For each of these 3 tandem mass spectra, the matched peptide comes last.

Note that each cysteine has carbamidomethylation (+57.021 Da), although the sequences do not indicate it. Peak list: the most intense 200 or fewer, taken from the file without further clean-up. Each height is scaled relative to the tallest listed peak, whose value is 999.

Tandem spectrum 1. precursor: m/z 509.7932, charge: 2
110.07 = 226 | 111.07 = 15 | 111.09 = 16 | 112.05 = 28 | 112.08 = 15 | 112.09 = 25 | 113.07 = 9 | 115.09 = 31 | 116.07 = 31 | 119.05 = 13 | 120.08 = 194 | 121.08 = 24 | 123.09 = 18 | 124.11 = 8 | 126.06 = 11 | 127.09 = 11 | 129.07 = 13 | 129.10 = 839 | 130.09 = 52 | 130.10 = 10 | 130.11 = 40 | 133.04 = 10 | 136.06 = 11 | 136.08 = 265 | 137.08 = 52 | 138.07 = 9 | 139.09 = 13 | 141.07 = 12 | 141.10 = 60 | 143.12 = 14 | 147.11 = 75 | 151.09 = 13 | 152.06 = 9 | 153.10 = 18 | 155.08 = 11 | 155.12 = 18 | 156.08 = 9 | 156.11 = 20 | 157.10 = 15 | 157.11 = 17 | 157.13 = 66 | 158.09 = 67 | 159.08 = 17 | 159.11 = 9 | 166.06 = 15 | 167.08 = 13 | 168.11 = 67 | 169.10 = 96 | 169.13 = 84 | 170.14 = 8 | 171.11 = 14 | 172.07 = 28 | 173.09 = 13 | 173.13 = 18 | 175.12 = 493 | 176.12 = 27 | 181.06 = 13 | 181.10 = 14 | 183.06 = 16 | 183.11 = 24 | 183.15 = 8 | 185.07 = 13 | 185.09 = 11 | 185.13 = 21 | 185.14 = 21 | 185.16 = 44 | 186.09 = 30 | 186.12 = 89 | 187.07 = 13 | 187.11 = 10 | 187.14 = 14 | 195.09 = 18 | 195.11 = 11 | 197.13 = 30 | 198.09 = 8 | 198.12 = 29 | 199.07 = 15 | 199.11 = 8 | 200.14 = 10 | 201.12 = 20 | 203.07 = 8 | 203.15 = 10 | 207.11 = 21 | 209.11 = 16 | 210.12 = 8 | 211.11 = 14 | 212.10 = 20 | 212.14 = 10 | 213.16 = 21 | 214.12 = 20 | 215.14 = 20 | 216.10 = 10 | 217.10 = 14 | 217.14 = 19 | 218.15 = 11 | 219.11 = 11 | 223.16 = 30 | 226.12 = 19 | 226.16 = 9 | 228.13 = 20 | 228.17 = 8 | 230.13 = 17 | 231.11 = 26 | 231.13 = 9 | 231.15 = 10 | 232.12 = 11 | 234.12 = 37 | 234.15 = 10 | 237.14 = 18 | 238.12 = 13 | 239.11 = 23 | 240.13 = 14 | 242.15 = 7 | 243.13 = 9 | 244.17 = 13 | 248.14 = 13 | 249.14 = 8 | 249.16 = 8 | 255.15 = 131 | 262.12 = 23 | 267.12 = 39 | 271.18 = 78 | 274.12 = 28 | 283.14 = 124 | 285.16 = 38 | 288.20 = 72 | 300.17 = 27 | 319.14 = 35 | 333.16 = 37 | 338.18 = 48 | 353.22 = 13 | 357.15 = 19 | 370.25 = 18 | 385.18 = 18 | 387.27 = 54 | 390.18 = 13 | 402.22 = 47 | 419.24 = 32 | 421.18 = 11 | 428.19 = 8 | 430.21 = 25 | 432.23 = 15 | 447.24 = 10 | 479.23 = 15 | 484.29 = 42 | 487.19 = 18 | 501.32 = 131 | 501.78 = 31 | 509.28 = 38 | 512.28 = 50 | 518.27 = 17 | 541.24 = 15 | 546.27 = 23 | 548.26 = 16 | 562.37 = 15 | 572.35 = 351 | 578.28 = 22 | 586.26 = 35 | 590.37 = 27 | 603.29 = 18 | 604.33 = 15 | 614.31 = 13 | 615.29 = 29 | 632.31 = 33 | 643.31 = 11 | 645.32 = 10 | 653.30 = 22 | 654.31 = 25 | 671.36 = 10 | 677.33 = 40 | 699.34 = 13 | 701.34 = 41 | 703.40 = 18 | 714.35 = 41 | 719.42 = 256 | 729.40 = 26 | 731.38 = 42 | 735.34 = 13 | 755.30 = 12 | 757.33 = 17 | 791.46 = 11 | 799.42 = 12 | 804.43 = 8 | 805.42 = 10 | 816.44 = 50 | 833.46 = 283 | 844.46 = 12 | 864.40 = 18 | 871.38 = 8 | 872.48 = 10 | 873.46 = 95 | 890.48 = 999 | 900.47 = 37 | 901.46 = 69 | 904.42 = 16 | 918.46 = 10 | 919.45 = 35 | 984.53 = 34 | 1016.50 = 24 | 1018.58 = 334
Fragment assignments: 175.12 (y_1 +R) | 288.20 (y_2 +L) | 890.48 (y_6) | 731.38 (b_5) | 844.46 (b_6 +L) | 157.11 (y_1-H2O) | 158.09 (y_1-NH3) | 271.18 (y_2-NH3) | 872.48 (y_6-H2O) | 873.46 (y_6-NH3) | 226.12 (b_2-H2O) | 714.35 (b_5-NH3) | 1018.58 (precursor) | 603.29 (DRIW(diox) internal) | 112.09 (imm R-NH3) | 176.12 (y_1 13C)
First choice: KDRIW(diox)LR, 85%; or none of these, 15%

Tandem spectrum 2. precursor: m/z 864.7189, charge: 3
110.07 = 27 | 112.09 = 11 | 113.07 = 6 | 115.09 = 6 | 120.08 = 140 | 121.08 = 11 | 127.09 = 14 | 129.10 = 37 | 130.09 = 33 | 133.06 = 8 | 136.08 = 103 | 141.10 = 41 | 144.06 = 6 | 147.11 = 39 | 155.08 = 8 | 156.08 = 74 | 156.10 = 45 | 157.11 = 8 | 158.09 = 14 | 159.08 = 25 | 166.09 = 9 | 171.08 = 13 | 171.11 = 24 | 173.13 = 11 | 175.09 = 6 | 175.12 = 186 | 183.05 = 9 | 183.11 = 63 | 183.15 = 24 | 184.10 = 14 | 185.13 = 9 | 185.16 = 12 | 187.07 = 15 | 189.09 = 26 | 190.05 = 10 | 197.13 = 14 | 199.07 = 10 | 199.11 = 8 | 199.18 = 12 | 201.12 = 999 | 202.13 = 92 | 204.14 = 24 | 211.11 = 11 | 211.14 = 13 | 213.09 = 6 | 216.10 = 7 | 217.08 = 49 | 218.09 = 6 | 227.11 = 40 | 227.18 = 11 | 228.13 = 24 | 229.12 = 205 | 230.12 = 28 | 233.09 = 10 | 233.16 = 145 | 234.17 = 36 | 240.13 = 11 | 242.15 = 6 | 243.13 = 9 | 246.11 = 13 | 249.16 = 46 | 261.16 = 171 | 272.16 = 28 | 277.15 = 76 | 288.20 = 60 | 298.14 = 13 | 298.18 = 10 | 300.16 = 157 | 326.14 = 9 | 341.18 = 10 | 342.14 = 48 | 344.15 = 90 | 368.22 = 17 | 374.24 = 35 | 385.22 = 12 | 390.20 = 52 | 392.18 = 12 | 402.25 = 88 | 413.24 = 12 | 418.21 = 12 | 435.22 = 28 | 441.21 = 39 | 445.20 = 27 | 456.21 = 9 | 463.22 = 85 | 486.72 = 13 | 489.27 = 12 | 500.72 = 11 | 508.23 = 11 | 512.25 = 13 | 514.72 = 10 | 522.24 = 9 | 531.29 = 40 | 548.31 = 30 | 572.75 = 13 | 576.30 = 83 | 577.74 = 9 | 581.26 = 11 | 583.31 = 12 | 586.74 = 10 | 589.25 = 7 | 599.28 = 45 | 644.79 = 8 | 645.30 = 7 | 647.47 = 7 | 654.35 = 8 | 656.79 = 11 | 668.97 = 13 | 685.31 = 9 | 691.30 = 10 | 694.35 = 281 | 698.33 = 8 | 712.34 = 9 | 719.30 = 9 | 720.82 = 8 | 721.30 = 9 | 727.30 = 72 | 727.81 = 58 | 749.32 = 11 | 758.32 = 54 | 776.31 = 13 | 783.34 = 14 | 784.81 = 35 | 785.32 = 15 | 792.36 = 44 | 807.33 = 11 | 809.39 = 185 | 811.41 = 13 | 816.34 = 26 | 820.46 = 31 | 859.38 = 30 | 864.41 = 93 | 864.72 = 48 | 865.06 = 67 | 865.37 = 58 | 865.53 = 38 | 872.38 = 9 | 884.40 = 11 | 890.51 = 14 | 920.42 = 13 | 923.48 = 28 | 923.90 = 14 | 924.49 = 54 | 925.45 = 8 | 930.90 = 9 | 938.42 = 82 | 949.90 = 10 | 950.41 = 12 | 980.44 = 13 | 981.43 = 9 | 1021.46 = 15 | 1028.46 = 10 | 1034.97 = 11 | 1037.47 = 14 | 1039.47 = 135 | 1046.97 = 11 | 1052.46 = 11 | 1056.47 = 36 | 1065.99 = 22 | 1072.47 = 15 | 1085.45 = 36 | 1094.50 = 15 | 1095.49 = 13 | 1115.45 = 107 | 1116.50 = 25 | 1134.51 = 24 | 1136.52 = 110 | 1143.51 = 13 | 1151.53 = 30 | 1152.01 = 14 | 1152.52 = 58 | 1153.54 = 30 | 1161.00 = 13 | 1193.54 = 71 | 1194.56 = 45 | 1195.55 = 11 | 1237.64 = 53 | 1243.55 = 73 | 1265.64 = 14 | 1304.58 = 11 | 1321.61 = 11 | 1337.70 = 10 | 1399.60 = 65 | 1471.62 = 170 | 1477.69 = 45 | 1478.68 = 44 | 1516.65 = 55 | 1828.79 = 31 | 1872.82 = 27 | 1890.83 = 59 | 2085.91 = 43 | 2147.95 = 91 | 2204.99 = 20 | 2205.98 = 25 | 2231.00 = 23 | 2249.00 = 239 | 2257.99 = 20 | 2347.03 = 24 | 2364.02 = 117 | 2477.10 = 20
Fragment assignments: 175.12 (y_1 +R) | 288.20 (y_2 +L) | 402.25 (y_3 +N) | 531.29 (y_4 +E) | 694.35 (y_5 +Y) | 938.42 (y_7 +ED) | 1039.47 (y_8 +T) | 1136.52 (y_9 +P) | 1193.54 (y_10 +G) | 1321.61 (y_11 +Q) | 1477.69 (y_13 +GV) | 872.38 (y_15++ +LD(ca)) | 1890.83 (y_16 +F) | 2147.95 (y_19 +GSL) | 2249.00 (y_20 +T) | 2364.02 (y_21 +D) | 2477.10 (y_22 +I) | 229.12 (b_2 +DI) | 344.15 (b_3 +D) | 589.25 (b_6 +TGS) | 1115.45 (b_10) | 1399.60 (b_13 +GVQ) | 157.11 (y_1-H2O) | 158.09 (y_1-NH3) | 385.22 (y_3-NH3) | 792.36 (y_6-NH3) | 1021.46 (y_8-H2O) | 1304.58 (y_11-NH3) | 807.33 (y_14-NH3++) | 1872.82 (y_16-H2O) | 2231.00 (y_20-H2O) | 1116.50 (y_20-NH3++) | 2347.03 (y_21-NH3) | 211.11 (b_2-H2O) | 326.14 (b_3-H2O) | 201.12 (a_2) | 864.72 (precursor+++) | 127.09 (GP-CO internal) | 155.08 (GP internal) | 159.08 (TG internal) | 171.11 (PT-CO internal) | 189.09 (DT-CO internal) | 199.07 (DT-H2O internal) | 199.11 (PT internal) | 217.08 (DT internal) | 228.13 (VQ internal) | 233.16 (LF-CO internal) | 246.11 (TGS internal) | 261.16 (LF internal) | 374.24 (LFL internal) | 112.09 (imm R-NH3) | 120.08 (imm F) | 136.08 (imm Y) | 121.08 (imm F 13C) | 202.13 (a_2 13C) | 218.09 (DT internal 13C) | 230.12 (b_2 13C) | 234.17 (LF-CO internal 13C) | 1478.68 (y_13 13C)
First choice: DIDTGSLFLDGVQGPTEDYENLR with a calcium ion in place of two protons (+37.947 Da); the site is not settled, 90%

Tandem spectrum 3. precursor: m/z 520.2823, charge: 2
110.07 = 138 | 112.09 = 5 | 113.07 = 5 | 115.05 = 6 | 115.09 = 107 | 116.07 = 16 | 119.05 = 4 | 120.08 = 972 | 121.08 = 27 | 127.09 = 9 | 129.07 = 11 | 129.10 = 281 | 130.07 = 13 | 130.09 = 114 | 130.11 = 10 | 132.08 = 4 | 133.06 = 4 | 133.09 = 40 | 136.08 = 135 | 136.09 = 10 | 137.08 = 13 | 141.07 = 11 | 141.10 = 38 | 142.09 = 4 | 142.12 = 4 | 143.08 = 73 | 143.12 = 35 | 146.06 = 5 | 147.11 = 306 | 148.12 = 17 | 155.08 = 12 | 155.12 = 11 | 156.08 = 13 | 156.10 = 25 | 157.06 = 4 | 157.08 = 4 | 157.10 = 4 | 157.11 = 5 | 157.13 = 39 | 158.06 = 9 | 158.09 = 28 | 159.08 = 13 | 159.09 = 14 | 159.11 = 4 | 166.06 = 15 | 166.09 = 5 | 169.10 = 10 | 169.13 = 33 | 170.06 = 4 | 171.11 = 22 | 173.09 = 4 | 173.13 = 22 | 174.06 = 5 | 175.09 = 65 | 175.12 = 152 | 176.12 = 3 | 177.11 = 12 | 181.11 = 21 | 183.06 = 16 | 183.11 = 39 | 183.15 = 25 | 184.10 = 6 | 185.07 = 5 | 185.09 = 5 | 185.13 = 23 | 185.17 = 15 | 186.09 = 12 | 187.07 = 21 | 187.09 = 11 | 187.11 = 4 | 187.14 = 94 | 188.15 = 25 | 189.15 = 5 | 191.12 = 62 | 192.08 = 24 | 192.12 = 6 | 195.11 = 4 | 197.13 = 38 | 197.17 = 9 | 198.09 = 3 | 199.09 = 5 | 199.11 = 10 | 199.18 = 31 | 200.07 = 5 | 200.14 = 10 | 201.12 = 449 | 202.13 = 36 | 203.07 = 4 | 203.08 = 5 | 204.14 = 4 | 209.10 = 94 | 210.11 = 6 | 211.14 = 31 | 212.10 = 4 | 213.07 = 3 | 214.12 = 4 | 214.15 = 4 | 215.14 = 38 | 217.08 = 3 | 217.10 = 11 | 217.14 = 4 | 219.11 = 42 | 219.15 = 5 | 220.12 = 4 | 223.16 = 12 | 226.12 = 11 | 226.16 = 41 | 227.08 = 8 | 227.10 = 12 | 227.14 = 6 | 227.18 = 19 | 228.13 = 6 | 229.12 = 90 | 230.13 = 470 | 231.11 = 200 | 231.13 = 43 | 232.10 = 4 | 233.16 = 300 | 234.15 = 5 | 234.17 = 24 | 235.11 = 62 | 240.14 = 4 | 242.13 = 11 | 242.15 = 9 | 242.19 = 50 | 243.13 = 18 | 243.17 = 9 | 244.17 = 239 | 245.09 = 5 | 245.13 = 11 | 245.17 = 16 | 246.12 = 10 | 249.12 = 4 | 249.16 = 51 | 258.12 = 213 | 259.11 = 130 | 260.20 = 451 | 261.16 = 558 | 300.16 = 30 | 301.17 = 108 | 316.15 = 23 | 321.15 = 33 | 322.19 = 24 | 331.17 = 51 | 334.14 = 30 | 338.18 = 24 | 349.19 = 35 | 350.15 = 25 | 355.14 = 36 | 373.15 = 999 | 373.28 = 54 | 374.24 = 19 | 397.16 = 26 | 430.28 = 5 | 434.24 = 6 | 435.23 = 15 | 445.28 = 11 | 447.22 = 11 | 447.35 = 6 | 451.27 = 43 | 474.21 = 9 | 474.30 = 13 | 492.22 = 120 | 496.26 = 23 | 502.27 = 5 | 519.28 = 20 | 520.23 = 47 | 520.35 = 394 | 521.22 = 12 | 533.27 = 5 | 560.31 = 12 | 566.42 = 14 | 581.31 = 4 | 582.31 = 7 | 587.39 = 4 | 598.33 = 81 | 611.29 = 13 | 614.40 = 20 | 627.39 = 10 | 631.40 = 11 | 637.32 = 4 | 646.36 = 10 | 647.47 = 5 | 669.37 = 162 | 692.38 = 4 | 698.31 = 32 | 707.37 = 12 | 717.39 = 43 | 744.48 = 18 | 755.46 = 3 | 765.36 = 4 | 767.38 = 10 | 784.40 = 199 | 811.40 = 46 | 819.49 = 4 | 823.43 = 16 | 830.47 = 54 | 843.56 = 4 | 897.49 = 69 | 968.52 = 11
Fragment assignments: 175.12 (y_1 +R) | 338.18 (y_2 +Y) | 451.27 (y_3 +L) | 598.33 (y_4 +F) | 669.37 (y_5 +A) | 784.40 (y_6 +N(deam)) | 897.49 (y_7 +L) | 968.52 (y_8 +A) | 143.08 (b_2 +AA) | 157.11 (y_1-H2O) | 158.09 (y_1-NH3) | 321.15 (y_2-NH3) | 434.24 (y_3-NH3) | 581.31 (y_4-NH3) | 767.38 (y_6-NH3) | 115.09 (a_2) | 300.16 (ALN(deam) internal) | 334.14 (N(deam)AF internal) | 447.22 (LN(deam)AF internal) | 112.09 (imm R-NH3) | 120.08 (imm F) | 136.08 (imm Y) | 121.08 (imm F 13C) | 137.08 (imm Y 13C) | 176.12 (y_1 13C)
First choice: AALN(deam)AFLYR, 99%

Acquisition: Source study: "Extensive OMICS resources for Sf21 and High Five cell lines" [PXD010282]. The study's record names Spodoptera frugiperda and Trichoplusia ni. Enzyme used for proteolysis: trypsin. Where isotope peaks gave a fragment's charge, it was converted to its singly charged m/z.